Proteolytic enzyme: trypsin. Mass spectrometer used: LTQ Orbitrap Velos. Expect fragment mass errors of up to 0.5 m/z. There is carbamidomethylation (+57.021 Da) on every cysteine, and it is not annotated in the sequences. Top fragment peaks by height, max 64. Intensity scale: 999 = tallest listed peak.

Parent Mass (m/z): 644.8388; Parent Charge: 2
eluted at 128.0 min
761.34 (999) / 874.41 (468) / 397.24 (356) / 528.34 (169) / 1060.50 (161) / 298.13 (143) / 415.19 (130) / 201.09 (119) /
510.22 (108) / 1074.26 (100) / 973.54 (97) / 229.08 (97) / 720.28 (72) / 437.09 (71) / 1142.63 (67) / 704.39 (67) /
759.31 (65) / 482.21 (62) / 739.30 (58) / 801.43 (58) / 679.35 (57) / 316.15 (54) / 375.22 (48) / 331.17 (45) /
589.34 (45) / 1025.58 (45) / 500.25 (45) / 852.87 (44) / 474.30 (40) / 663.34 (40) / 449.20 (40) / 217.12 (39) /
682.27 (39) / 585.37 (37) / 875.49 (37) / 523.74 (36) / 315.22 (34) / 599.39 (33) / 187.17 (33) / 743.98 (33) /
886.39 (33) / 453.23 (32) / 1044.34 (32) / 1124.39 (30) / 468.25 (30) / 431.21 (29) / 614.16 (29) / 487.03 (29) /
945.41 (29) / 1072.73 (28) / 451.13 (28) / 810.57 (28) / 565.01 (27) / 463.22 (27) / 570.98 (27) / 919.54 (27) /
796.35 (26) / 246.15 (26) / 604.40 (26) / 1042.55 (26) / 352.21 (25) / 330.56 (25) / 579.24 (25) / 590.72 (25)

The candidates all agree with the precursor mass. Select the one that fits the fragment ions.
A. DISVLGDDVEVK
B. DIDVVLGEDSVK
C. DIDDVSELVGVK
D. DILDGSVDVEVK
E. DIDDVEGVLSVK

Choice A (DISVLGDDVEVK).

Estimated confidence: high, 99%
Marked peaks: 761.34 = y_7 | 874.41 = y_8 | 397.24 = b_4-H2O | 528.34 = b_5 | 1060.50 = y_10 | 298.13 = b_3-H2O | 415.19 = b_4 | 201.09 = a_2 | 510.22 = b_5-H2O | 973.54 = y_9 | 229.08 = b_2 | 1142.63 = b_11 | 704.39 = y_6 | 316.15 = b_3 | 375.22 = y_3 | 589.34 = y_5 | 500.25 = a_5 | 474.30 = y_4 | 682.27 = b_7-H2O | 585.37 = b_6 | 875.49 = y_8 M+1 | 246.15 = y_2 | 1042.55 = y_10-H2O